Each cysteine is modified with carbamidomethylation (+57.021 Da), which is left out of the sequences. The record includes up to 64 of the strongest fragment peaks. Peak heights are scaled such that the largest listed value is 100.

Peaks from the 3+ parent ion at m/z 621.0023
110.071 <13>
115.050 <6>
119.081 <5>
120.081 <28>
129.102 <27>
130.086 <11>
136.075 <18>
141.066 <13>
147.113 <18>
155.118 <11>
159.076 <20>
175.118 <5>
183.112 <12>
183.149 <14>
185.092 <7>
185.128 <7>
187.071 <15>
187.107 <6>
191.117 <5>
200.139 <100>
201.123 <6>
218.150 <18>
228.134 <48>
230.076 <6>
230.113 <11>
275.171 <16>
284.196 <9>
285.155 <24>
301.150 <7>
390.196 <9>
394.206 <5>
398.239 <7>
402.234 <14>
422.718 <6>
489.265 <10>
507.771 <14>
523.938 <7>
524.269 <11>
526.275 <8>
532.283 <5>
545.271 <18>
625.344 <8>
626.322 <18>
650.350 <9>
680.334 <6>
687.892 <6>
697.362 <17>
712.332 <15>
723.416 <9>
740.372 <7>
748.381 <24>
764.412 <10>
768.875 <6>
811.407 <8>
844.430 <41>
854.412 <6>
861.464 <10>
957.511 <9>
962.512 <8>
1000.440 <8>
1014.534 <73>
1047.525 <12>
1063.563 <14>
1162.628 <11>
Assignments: 147.113 [y1], 218.150 [y2], 748.381 [y7], 861.464 [y8], 962.512 [y9], 1063.563 [y10], 532.283 [y10 2+], 1162.628 [y11], 687.892 [y13 2+], 723.416 [y14 2+], 187.071 [b2], 129.102 [y1-H2O], 130.086 [y1-NH3], 200.139 [y2-H2O], 201.123 [y2-NH3], 159.076 [a2], 284.196 [AIV internal], 301.150 [TQA internal]
Candidate sequences: {"GETQAIVVTTLGTEKDAK": "very strong, 99%"}
Modifications: none; Monoisotopic mass: 1859.9840 Da; Mass error: +0.6 ppm; Matched intensity: 34%; Bonds covered: 10 of 17; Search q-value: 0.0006; Neutral mass: 1859.985 Da; Residues whose order the peaks leave open: G1-E2, T3-Q4, I6-V7, G12-D16
Probable second peptide in the scan: NIGIFAHVDAGK [z=2] - 228.134 [b2], 275.171 [y3], 285.155 [b3], 390.196 [y4], 398.239 [b4], 489.265 [y5], 626.322 [y6], 697.362 [y7], 844.430 [y8], 957.511 [y9], 1014.534 [y10]

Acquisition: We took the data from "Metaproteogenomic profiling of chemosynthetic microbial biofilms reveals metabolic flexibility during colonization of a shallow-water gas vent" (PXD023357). The sample: organism: microbial mat metagenome (Epsilon- and Gammaproteobacteria); material: filamentous microbial biofilm; setting: shallow-water marine gas vent, about 3 m depth; extract: total protein, Laemmli buffer and urea, in-gel trypsin digest; method: label-free nanoLC-MS/MS, C18, Q Exactive HF, data-dependent acquisition. Enzymatic digestion was performed using trypsin.